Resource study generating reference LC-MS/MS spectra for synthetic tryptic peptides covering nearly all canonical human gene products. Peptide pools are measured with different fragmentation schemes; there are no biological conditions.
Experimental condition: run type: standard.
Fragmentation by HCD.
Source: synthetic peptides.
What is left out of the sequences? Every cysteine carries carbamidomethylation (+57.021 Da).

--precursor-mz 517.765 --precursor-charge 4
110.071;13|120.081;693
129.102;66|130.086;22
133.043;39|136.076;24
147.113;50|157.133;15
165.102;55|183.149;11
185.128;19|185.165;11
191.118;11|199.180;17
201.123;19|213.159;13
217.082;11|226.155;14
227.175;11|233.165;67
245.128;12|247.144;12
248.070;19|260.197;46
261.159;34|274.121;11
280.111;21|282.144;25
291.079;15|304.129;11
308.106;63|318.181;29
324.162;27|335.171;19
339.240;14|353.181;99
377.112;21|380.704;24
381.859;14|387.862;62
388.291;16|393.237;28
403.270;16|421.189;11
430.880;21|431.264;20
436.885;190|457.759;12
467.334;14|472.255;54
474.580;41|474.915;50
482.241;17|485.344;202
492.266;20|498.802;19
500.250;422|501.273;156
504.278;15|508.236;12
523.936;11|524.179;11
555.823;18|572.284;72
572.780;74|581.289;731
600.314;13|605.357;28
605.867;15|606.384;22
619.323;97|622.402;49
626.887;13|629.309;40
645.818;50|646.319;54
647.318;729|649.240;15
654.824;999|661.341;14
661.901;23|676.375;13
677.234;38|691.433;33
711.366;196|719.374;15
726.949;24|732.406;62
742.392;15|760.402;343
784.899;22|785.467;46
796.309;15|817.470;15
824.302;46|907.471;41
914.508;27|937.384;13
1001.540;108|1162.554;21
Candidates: {"PPSAFFLFCSEYHPKIK": 0.99}
Modified residues: only the fixed ones
Formula: C100H142N22O24S
Theoretical neutral mass: 2067.0288 Da
Measured neutral mass: 2067.031 Da
Ions assigned:
y(10)²⁺	654.82
y(9)²⁺	581.29
b(6)	647.32
F immonium	120.08
b(5)	500.25
b(7)	760.40
y(4)	485.34
y(11)²⁺	711.37
y(10)³⁺	436.89
y(8)²⁺	501.27
y(8)	1001.54
b(4)	353.18
a(6)	619.32
y(9)-NH3²⁺	572.78
y(9)-H2O²⁺	572.28
int(FL-CO)	233.17
y(1)-H2O	129.10
int(FC)	308.11
a(7)	732.41
y(9)³⁺	387.86
y(10)-H2O²⁺ 13C	646.32
a(5)	472.26
y(1)	147.11
y(10)-H2O²⁺	645.82
y(11)³⁺ 13C	474.92
y(5)	622.40
y(6)	785.47
y(2)	260.20
b(8)	907.47
y(11)³⁺	474.58
b(6)-H2O	629.31
C(cam) immonium	133.04
int(FL)	261.16
y(6)²⁺	393.24
y(7)	914.51
b(3)	282.14
Y immonium	136.08
y(1)-NH3	130.09
y(12)²⁺	784.90
int(CSE)	377.11
int(FC-CO)	280.11
y(8)-H2O²⁺	492.27
int(CS)	248.07
b(4)-H2O	335.17
b(5)-H2O	482.24
y(3)	388.29
b(7)-H2O	742.39
y(4)-H2O	467.33
int(PK)	226.16
int(PKI)	339.24
H immonium	110.07
y(7)²⁺	457.76
int(SE)	217.08
int(LFC)	421.19
int(FCSE)	524.18